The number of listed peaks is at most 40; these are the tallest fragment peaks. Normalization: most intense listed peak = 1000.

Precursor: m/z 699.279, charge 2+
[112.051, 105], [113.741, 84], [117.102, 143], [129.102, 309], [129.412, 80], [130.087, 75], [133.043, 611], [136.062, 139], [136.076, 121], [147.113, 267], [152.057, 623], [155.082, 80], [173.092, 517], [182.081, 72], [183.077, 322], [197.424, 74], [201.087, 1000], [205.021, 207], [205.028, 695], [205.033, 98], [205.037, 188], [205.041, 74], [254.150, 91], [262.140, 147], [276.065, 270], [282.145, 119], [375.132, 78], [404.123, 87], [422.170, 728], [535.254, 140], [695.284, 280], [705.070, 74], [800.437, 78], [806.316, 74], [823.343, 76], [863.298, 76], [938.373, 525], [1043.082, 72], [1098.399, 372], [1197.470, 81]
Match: EAVC(cam)DQC(cam)IC(cam)DK
Probability correct: 0.99
Other possibilities: none
Mods: carbamidomethylation on C4, carbamidomethylation on C7 and carbamidomethylation on C9 | Calculated monoisotopic mass: 1396.5421 Da | Precursor neutral mass: 1396.543 Da | Order taken from the database: E1-A2
Matched peaks: 129.102: y1-H2O, 130.087: y1-NH3, 133.043: imm C(cam), 147.113: y1, 173.092: a2, 183.077: b2-H2O, 201.087: b2, 262.140: y2, 276.065: int(C(cam)D), 282.145: b3-H2O, 375.132: int(VC(cam)D), 404.123: int(C(cam)DQ), 422.170: y3, 535.254: y4, 695.284: y5, 806.316: y6-NH3, 823.343: y6, 863.298: b7, 938.373: y7, 1098.399: y8, 1197.470: y9

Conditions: Proteins were proteolysed with trypsin. Spectra were acquired on Q Exactive.